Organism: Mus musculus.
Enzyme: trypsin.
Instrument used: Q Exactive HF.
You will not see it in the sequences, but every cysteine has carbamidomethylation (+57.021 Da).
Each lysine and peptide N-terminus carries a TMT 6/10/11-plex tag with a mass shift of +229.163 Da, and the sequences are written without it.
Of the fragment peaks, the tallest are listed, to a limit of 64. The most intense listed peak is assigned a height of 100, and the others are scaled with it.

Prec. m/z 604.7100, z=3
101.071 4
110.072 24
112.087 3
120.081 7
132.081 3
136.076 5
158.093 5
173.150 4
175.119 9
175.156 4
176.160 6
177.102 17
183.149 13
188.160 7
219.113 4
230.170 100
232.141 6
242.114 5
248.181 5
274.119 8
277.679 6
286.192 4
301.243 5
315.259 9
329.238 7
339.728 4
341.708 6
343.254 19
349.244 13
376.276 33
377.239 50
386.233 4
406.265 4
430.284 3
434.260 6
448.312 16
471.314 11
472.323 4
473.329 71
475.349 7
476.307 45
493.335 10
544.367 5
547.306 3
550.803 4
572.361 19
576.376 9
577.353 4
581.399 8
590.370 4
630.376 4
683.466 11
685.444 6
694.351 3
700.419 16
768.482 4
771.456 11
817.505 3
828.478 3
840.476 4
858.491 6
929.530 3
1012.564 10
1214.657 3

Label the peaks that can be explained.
{"376.276": "y1 +K", "473.329": "y2 +P", "683.466": "y4 +PI", "343.254": "b1 +L", "471.314": "b2 +Q", "572.361": "b3 +T", "700.419": "b4 +Q", "771.456": "b5 +A", "858.491": "b6 +S", "929.530": "b7 +A", "840.476": "b6-H2O", "1012.564": "b8-H2O", "315.259": "a1", "544.367": "a3", "101.071": "imm. Q", "230.170": "cleaved tag"}

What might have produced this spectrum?
LQTQASATVPIPK
Est. probability: 0.99